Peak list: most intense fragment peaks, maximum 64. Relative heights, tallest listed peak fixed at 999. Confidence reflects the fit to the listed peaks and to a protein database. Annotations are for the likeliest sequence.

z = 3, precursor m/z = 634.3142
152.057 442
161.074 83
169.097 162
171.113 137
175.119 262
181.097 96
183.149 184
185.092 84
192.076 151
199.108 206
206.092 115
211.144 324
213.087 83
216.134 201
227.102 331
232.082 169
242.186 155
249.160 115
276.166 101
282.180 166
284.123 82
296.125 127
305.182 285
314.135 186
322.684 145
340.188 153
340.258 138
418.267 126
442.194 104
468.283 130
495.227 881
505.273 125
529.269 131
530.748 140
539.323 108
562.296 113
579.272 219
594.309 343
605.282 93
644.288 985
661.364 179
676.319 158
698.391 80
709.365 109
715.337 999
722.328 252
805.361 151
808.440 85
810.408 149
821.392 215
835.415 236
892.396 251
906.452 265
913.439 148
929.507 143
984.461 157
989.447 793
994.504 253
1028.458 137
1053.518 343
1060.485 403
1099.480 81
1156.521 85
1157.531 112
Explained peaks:
ion	m/z
y3	305.182
y4	418.267
y6++	322.684
b5	529.269
b6	644.288
b7	715.337
b9	913.439
b10	1028.458
b11	1156.521
b6-NH3++	314.135
int(DAP)	284.123
int(PEI)	340.188
int(PTDQ)	442.194
int(PEIK)	468.283
b11 13C	1157.531
Hits: {"RAATEDAPTDQTPEIKAS": "99%"}
Modified residues: none; Chemical formula: C78H129N23O32; Calculated mass: 1899.9174 Da; Mass error: +1.8 ppm; Explained intensity: 27%; Organism: Ruegeria pomeroyi; Precursor neutral mass: 1899.921 Da

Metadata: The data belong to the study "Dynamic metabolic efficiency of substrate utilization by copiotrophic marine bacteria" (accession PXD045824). Organisms in this study: Alteromonas macleodii and Ruegeria pomeroyi DSS-3. Sample conditions: strain: DSS-3; material: cells; medium: glucose + acetate. The proteins were cleaved with trypsin. Measurements were performed with Orbitrap Fusion as the instrument.